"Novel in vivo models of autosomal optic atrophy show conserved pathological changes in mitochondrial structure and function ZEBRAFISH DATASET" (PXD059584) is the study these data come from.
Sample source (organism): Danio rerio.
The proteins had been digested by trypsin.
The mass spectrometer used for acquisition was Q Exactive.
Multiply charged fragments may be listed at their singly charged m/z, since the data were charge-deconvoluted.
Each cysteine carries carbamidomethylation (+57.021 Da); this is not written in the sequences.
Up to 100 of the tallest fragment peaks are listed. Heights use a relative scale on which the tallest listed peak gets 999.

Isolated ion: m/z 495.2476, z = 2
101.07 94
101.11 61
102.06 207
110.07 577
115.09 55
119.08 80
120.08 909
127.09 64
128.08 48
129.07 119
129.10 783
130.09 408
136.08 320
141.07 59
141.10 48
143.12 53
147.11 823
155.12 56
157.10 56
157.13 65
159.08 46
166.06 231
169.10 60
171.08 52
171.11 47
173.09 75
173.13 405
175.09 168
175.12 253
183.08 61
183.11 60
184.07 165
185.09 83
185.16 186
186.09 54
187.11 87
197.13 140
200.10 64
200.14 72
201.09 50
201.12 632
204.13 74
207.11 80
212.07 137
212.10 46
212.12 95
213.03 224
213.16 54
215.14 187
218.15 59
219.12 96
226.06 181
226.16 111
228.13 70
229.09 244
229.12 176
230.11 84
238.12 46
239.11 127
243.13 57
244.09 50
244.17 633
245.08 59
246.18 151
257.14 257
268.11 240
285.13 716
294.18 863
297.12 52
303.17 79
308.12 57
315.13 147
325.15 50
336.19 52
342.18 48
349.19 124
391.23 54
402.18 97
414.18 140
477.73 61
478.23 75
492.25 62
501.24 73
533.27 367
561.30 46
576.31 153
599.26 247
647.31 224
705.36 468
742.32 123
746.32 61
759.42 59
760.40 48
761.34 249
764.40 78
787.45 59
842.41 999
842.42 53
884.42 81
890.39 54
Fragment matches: 842.41 (y7), 120.08 (imm F), 147.11 (y1), 129.10 (y1-H2O), 285.13 (b2), 244.17 (y2), 110.07 (imm H), 705.36 (y6), 130.09 (y1-NH3), 257.14 (a2), 599.26 (b5), 102.06 (imm E), 576.31 (y5), 315.13 (EAN internal), 414.18 (b3), 226.16 (y2-H2O), 101.11 (imm K), 746.32 (b6), 391.23 (y3), 297.12 (EAN-H2O internal)
Best candidate: FHEANFPK
Match confidence: very strong
Modifications: none
Theoretical neutral mass: 988.4767 Da
Error: +4.0 ppm
Explained intensity: 45%
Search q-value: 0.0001
Source protein: RNA helicase (ddx5, F1Q5L6)
Location: 98-105
Organism: Danio rerio
Measured neutral mass: 988.481 Da